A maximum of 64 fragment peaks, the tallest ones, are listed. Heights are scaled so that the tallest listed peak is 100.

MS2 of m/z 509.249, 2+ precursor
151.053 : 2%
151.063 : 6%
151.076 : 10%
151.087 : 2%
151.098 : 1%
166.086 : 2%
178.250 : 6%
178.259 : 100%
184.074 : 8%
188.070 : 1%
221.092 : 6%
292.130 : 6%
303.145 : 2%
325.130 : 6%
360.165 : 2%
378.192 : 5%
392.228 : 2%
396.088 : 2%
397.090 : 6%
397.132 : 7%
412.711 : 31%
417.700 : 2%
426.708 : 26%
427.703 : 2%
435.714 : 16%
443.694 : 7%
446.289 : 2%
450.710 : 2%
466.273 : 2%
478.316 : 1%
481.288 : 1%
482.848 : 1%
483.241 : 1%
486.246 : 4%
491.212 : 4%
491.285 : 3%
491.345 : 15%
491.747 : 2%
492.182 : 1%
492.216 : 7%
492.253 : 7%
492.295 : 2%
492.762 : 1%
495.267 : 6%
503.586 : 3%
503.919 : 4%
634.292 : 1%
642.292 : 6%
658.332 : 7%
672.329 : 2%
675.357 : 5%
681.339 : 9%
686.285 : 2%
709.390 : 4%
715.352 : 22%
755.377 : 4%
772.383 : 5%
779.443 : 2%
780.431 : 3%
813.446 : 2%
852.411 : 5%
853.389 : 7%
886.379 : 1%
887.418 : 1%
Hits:
  (-17.03)-QINRYGHF (prob. 95%)
Mods: cyclisation to pyroglutamate on the N-terminus | Elemental formula: C47H64N14O12 | Matched intensity: 17% | Bonds covered: 4 of 7 | Protein match: Transmembrane glycoprotein NMB (GPNMB, Q14956) | Protein's organism: Homo sapiens | Observed mass: 1016.483 Da
Fragment assignments: b7++ at 426.708, b6 at 715.352, b5 at 658.332, b4 at 495.267, b7 at 852.411, y1 at 166.086, b7-H2O++ at 417.700, y2 at 303.145, y3 at 360.165

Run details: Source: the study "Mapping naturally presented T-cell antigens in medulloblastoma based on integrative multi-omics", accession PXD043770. The sample under study is from Homo sapiens. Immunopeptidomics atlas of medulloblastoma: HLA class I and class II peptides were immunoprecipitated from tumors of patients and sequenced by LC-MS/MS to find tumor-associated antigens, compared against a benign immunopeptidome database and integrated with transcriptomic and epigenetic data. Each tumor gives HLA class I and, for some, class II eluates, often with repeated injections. Sample details: material: brain tumor tissue; clinical group: medulloblastoma; extract: HLA class I immunoprecipitation (W6/32). No protease was used to prepare these peptides. Recorded with CID fragmentation (instrument: Orbitrap Fusion Lumos).